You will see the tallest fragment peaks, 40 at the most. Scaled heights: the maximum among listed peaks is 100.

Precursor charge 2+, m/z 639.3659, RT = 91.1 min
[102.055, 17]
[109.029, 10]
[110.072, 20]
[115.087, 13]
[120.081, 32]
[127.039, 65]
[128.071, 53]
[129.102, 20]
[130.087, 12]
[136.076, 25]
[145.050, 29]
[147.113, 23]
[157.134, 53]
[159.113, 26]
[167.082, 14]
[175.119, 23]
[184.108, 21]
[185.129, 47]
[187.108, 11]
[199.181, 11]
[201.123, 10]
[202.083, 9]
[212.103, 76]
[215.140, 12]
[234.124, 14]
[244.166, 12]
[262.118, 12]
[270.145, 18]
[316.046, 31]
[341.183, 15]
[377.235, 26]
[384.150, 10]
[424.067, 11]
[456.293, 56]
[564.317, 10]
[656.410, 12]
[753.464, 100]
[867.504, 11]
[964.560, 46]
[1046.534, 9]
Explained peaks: 175.12 [y1 +R]; 456.29 [y4 +PAI]; 656.41 [y6 +TV]; 753.46 [y7 +P]; 377.24 [y7 2+]; 867.50 [y8 +N]; 964.56 [y9 +P]; 185.13 [b2 +AL]; 157.13 [a2]; 102.06 [immonium E]
Ranked matches:
1. ALEPNPTVPAIR [very high, 99%]
Mass error: +2.6 ppm | Matched intensity: 38% | Cleavages seen: 7 of 11 | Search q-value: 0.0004 | Protein match: Tat-binding homolog 7 (lex-1, P54816) | Protein's organism: Caenorhabditis elegans | Neutral mass: 1276.717 Da

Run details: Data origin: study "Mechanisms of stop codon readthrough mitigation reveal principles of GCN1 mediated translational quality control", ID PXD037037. Species in the dataset: Caenorhabditis elegans and Homo sapiens. Digestion protease: trypsin. Acquired on Q Exactive HF with HCD.